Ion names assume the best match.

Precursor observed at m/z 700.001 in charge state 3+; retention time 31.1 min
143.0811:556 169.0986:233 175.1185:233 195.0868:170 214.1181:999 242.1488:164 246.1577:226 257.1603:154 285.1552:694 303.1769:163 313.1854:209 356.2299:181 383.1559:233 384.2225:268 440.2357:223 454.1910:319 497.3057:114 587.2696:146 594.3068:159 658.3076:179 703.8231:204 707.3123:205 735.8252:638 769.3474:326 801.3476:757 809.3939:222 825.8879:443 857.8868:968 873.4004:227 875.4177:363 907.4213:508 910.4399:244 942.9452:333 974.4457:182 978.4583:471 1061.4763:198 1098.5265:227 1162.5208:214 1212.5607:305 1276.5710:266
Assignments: y1+ +R = 175.12 | y2+ +Q = 303.18 | y3+ +H = 440.24 | y4+ +M[Oxidation] = 587.27 | y5+ +A = 658.31 | y7+ +SQ = 873.40 | y8+ +T = 974.45 | y9+ +S = 1061.48 | y10+ +T = 1162.52 | y11+ +N = 1276.57 | y12++ +H = 707.31 | y13++ +G = 735.83 | y14++ +M = 801.35 | y15++ +L = 857.89 | y16++ +V = 907.42 | y17++ +A = 942.95 | y18++ +A = 978.46 | b2+ +AA = 143.08 | b3+ +A = 214.12 | b4+ +A = 285.16 | b5+ +V = 384.22 | b6+ +L = 497.31 | y5-CH4SO+ = 594.31 | y7-CH4SO+ = 809.39 | y10-CH4SO+ = 1098.53 | y11-CH4SO+ = 1212.56 | y13-CH4SO++ = 703.82 | y14-CH4SO++ = 769.35 | y15-CH4SO++ = 825.89 | y16-CH4SO++ = 875.42 | a4+ = 257.16 | a5+ = 356.23 | int GH = 195.09 | int AAV = 242.15 | int AAAV = 313.19
Peptide: AAAAVLMGHNTSTSQAM[Oxidation]HQR
How sure: 0.99
Theoretical neutral mass: 2096.9844 Da
Bonds covered: 17 of 19
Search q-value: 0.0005
Cleavage: one end was not made by the enzyme
Order not shown by the fragments: S14-Q15

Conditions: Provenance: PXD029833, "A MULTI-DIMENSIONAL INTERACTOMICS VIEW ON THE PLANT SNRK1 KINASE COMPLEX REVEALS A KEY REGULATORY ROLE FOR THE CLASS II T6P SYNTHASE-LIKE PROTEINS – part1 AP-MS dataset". The sample was taken from Arabidopsis thaliana. The study maps the protein interaction landscape of the plant SnRK1 kinase complex in Arabidopsis. This part holds affinity purification–mass spectrometry runs of GSrhino-tagged SnRK1 subunits and interactors, expressed in cell cultures or seedlings, with some experiments using DSP cross-linking or digitonin. Digest: trypsin.